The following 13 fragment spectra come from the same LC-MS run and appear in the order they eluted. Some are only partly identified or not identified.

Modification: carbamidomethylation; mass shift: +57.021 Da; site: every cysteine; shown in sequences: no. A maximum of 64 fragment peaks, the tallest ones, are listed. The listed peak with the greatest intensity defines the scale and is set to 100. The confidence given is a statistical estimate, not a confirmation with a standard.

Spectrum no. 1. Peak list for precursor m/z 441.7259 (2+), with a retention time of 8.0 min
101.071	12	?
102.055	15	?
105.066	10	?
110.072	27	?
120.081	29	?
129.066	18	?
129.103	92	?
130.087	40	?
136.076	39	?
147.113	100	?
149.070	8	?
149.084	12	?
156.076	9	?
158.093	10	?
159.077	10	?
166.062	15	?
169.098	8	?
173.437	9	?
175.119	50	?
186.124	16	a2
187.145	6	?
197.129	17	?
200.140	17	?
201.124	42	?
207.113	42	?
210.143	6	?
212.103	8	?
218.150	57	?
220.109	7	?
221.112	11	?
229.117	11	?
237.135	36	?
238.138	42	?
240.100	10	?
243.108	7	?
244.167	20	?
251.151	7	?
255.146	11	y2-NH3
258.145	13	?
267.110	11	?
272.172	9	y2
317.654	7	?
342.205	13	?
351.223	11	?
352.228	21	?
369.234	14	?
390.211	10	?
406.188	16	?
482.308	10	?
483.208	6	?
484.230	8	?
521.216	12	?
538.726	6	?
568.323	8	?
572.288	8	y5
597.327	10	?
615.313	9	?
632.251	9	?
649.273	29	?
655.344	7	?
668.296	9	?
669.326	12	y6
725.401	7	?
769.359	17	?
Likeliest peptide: VNPANDRP, probability 40%; else EVLYCAK, probability 5%; else something else, probability 55%
More than one sequence is compatible with the scan.

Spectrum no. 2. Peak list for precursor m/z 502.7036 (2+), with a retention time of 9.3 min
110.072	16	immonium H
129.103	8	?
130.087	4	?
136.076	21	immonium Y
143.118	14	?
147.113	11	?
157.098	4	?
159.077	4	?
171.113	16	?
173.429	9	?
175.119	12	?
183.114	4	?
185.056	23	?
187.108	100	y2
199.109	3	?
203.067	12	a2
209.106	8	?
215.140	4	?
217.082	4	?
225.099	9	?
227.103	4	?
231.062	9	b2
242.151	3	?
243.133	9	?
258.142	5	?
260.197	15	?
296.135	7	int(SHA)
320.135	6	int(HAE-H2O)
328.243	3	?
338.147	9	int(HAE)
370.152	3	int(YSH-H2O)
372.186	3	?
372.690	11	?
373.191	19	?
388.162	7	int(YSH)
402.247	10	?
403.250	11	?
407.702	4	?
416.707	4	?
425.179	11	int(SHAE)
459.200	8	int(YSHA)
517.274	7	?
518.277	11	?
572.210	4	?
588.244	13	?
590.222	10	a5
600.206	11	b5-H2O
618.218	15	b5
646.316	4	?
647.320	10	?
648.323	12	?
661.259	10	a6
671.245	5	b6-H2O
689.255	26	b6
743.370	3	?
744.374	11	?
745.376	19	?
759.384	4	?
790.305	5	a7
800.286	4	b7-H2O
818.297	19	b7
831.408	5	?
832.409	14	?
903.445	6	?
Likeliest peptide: DDYSHAEPA, probability 95%

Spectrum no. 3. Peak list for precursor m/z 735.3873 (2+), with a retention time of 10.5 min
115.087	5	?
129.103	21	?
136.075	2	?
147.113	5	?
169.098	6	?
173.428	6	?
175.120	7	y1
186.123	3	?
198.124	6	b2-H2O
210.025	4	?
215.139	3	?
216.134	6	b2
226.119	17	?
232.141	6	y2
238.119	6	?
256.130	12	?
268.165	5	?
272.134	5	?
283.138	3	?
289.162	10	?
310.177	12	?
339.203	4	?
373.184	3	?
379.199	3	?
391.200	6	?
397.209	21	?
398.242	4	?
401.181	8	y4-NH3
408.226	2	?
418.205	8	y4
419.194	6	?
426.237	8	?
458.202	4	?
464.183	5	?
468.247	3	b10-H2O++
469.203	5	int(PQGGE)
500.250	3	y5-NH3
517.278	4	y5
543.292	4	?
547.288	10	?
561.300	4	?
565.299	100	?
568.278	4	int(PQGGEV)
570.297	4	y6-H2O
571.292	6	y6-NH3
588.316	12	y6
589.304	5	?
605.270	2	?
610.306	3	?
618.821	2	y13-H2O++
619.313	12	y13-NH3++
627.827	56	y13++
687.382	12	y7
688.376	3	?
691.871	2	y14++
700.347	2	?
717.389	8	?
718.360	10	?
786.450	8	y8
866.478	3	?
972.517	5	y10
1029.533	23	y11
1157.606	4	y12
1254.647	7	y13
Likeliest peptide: SKPQGGEVVAVGEGR, probability 90%
From protein: 20 kDa chaperonin, chloroplastic (CPN20, O65282) | Position in protein: 92-106

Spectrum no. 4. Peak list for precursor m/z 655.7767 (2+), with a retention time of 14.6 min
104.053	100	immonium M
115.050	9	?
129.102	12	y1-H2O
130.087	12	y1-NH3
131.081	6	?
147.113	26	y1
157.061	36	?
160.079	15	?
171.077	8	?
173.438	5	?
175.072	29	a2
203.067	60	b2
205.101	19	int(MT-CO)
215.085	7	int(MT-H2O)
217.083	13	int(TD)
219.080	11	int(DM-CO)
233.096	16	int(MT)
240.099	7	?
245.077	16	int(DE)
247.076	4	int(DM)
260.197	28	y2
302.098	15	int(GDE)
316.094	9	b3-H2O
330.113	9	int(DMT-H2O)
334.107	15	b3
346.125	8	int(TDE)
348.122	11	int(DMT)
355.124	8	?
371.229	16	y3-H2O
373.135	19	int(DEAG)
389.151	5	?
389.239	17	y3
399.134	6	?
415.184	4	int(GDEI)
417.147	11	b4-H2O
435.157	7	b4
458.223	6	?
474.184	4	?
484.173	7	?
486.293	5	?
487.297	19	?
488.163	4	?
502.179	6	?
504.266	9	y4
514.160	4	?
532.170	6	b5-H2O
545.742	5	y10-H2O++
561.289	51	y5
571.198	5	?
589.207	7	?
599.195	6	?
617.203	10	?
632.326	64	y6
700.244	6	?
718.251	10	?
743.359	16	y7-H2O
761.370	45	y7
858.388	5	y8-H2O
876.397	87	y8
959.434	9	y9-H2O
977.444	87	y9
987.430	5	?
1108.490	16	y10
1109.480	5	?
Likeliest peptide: SDMTDEAGDEIK, probability 99%

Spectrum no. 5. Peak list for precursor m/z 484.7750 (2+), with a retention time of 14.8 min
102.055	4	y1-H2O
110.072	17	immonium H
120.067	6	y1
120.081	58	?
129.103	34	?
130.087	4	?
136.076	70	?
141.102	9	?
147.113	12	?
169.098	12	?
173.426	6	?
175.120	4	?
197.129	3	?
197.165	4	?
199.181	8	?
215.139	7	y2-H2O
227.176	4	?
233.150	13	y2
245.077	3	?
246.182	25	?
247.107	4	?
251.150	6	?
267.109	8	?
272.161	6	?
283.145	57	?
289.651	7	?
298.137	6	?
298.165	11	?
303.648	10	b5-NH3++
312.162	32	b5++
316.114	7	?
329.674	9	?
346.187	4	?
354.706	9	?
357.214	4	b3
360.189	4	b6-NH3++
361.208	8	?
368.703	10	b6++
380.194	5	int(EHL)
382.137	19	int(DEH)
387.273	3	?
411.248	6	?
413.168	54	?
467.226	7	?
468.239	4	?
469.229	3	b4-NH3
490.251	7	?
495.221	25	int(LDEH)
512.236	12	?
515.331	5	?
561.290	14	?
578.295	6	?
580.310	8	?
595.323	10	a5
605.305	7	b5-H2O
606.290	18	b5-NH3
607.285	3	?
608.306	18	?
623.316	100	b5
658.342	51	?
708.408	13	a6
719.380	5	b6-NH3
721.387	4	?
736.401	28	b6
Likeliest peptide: KLDEHLLT, probability 90%

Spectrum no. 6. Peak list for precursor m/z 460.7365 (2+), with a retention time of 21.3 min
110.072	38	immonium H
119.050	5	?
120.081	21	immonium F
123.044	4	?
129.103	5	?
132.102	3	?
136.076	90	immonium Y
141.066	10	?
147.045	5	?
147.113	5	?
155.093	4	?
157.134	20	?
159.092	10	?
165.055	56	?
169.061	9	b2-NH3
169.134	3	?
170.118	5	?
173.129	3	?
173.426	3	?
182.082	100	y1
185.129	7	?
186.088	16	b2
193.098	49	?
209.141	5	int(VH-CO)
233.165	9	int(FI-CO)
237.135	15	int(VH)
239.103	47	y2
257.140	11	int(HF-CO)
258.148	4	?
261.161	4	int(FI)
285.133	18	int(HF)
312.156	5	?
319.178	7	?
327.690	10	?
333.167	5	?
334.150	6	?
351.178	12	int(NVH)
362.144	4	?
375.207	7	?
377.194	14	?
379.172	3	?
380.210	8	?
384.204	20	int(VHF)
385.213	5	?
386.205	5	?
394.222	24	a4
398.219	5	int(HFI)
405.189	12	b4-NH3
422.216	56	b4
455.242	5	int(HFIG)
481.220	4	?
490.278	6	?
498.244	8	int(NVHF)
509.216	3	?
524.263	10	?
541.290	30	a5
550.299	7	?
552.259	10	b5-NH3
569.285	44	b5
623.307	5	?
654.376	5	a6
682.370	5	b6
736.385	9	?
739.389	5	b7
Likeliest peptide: ANVHFIGY, probability 95%

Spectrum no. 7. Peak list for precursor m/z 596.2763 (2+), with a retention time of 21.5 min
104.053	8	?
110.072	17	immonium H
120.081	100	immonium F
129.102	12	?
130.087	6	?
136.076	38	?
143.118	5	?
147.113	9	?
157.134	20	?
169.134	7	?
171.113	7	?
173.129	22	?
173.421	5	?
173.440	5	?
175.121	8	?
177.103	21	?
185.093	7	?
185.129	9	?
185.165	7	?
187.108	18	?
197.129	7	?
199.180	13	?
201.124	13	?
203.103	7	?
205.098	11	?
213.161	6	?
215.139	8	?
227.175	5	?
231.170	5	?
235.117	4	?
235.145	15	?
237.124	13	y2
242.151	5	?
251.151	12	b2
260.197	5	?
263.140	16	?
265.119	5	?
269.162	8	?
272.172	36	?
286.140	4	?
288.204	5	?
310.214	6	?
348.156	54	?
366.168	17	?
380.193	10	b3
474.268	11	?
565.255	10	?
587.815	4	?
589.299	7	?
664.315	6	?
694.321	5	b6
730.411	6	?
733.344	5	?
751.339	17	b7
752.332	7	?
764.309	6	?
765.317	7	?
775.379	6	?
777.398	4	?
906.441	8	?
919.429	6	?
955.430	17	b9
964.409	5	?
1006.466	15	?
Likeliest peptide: IHEANEGFGFA, probability 70%; else something else, probability 30%

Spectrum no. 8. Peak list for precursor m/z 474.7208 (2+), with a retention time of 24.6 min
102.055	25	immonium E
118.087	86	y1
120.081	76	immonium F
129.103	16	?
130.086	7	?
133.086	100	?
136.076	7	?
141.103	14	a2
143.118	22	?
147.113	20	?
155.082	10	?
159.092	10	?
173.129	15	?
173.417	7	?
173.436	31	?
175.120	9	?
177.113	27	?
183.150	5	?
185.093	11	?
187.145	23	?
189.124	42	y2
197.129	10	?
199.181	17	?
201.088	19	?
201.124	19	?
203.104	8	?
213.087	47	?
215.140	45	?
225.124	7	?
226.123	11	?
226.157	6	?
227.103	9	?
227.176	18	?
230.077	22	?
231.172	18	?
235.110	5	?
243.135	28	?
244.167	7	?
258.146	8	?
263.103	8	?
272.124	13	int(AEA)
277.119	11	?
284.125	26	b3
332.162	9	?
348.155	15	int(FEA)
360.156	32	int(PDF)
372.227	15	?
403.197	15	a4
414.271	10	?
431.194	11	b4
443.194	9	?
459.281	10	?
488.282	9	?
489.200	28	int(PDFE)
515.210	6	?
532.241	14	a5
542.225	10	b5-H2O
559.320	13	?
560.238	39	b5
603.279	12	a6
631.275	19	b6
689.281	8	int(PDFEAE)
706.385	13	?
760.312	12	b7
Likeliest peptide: APDFEAEAV, probability 99%

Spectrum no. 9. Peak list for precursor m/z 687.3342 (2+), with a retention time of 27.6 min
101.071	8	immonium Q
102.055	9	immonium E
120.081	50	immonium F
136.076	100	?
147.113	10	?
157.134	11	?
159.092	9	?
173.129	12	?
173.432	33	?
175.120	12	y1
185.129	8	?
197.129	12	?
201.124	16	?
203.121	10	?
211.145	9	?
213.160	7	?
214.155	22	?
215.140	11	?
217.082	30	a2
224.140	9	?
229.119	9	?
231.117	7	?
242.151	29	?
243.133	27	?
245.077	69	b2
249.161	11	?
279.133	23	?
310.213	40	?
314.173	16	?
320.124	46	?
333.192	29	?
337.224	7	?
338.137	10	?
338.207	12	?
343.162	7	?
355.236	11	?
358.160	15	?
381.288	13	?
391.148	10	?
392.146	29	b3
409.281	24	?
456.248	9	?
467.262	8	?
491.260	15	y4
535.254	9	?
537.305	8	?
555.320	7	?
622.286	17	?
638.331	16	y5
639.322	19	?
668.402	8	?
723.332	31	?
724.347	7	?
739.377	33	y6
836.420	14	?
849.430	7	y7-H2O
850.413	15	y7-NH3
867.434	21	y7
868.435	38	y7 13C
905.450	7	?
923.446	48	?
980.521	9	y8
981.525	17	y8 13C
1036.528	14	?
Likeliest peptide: DEFLQTFSTQR selected as M+2, probability 99%

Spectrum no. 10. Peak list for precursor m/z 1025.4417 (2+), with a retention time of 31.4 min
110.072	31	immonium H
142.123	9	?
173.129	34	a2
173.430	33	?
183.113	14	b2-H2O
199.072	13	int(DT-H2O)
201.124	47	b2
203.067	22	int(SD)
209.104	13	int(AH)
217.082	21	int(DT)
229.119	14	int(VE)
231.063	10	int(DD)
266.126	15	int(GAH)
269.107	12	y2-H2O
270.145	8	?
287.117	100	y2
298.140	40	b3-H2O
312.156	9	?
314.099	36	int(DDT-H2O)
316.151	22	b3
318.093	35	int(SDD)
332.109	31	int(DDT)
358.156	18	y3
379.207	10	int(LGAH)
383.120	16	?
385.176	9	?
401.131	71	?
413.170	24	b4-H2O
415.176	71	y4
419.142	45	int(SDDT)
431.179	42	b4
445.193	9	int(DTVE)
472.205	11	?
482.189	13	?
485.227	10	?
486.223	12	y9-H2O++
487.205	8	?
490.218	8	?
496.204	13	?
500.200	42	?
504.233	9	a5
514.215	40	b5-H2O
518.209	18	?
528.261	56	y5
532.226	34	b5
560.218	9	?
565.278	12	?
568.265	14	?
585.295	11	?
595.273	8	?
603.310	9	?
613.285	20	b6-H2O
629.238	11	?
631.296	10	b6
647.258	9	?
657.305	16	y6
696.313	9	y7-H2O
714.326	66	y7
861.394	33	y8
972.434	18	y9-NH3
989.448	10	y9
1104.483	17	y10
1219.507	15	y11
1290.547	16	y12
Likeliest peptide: LSDDTVEADDQFGELGAHM, probability 99%

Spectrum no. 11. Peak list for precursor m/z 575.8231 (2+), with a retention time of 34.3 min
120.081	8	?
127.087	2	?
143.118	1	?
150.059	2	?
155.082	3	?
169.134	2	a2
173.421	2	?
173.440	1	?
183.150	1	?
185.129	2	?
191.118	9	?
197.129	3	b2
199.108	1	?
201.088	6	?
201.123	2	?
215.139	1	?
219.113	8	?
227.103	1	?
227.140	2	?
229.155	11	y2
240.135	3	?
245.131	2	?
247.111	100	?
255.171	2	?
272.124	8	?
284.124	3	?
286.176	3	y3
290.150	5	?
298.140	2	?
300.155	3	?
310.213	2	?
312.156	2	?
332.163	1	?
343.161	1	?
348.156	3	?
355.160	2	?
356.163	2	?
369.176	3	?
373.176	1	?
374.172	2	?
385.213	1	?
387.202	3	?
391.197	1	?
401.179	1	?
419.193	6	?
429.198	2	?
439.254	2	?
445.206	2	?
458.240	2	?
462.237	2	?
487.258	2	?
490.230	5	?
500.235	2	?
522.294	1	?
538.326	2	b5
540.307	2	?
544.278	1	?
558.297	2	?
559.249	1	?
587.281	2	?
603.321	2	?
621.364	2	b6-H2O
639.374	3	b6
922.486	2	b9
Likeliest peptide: VPVLETPEGPI, probability 70%; else something else, probability 30%

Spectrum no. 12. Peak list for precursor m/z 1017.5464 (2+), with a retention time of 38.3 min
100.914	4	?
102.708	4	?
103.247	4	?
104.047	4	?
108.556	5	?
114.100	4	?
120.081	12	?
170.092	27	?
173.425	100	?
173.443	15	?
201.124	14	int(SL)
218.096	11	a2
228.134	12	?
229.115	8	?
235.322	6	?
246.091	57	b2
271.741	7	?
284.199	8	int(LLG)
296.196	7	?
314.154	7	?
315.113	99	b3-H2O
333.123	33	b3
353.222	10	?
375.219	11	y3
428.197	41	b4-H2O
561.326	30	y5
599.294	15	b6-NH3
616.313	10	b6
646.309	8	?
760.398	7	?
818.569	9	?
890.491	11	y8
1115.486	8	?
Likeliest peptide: NMSLLGLVSTQSLESVVEK, probability 90%

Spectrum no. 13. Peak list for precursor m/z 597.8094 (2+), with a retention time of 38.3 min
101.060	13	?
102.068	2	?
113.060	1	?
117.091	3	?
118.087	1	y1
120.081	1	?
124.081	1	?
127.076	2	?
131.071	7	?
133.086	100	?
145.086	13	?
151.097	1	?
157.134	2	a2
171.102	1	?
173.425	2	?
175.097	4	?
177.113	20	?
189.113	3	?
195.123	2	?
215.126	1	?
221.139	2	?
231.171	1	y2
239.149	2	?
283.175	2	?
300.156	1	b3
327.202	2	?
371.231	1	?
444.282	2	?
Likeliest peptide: AIDLMYDAALV, probability 55%; else something else, probability 45%

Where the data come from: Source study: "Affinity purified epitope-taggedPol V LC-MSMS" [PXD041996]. Sampled organism(s): Arabidopsis thaliana. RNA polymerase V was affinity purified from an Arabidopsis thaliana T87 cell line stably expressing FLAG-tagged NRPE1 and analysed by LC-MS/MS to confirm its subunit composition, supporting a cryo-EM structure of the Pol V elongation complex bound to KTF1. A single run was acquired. Anti-FLAG affinity purification of Pol V from T87 cells, anion exchange, filter-aided urea/IAA processing, trypsin digestion; C18 nanoLC 60 min gradient, Q Exactive data-dependent top 10 HCD. Protease: trypsin. Fragment spectra were generated by HCD and measured on Q Exactive.